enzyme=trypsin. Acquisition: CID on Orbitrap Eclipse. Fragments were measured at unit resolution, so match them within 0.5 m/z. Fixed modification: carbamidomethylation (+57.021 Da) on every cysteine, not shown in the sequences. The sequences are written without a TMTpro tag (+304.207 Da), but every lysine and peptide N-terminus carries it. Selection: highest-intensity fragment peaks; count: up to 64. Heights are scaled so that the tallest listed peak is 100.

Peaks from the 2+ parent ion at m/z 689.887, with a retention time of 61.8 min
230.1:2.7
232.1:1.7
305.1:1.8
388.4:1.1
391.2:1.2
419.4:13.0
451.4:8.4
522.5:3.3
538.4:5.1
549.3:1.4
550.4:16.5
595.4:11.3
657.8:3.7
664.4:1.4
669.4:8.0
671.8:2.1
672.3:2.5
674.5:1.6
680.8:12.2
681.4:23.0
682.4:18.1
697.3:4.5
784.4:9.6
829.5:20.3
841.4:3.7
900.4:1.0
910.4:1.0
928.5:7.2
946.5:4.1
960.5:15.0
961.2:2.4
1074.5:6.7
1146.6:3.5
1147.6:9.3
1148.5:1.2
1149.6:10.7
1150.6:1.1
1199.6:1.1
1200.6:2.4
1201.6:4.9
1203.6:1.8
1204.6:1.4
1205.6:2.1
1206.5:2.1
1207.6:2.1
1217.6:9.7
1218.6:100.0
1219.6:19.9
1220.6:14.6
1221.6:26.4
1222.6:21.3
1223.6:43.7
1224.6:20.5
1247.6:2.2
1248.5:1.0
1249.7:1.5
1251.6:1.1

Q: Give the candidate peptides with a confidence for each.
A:
- NMFSGSK	99%

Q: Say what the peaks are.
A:
* 419.4 = b1
* 451.4 = y1
* 522.5 = a2
* 538.4 = y2
* 550.4 = b2
* 595.4 = y3
* 669.4 = a3
* 680.8 = precursor-H2O++
* 697.3 = b3
* 784.4 = b4
* 829.5 = y5
* 841.4 = b5
* 910.4 = b6-H2O
* 928.5 = b6
* 960.5 = y6

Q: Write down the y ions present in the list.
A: y1, y2, y3, y5 and y6.

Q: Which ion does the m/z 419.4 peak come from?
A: The ion at m/z 419.4 is b1, corresponding to the first residue (N), charge 1+.

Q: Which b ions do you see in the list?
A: b1, b2, b3, b4, b5 and b6.

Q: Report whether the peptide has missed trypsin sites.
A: Missed cleavages: none.